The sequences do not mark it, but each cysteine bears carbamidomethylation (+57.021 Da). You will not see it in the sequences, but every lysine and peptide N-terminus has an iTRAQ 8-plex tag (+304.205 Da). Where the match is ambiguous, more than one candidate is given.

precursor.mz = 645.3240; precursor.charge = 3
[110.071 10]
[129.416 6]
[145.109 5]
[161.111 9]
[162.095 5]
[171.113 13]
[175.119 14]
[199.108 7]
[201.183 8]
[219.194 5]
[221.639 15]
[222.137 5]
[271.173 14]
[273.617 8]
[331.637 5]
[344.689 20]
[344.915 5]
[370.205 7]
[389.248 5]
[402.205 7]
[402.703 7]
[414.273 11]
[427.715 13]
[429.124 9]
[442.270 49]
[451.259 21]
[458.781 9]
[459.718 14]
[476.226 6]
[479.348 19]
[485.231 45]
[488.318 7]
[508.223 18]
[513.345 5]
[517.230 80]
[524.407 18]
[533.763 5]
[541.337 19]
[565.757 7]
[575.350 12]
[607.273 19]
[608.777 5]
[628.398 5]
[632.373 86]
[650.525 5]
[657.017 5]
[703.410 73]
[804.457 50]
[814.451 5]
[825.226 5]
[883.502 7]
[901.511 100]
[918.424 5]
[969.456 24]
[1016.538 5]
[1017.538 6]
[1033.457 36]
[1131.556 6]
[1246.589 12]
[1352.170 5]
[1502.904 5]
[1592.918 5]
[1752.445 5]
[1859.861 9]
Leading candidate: HVM(ox)DDDPTAGSVTLR, 99%
Modified residues: oxidation on M3
Monoisotopic mass: 1932.9518 Da
Intensity explained: 75%
Bond coverage: 13 of 14
Labelled peaks:
110.071	imm. H
171.113	int. PT-CO
175.119	y1
199.108	int. PT
221.639	b1++
222.137	b1++ isotope
271.173	b2++
344.689	b3++
389.248	y3
402.205	b4++
414.273	a1
442.270	b1
451.259	y9++
459.718	b5++
488.318	y4
508.223	b6-H2O++
513.345	a2
517.230	b6++
541.337	b2
565.757	b7++
575.350	y5
607.273	b8-H2O++
632.373	y6
703.410	y7
804.457	y8
883.502	y9-H2O
901.511	y9
918.424	b5
969.456	b6-CH4SO
1016.538	y10
1033.457	b6
1131.556	y11
1246.589	y12

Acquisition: This one is from Phaeodactylum tricornutum. Sample details: material: cells; fraction: fraction 4. Measured on LTQ Orbitrap Velos.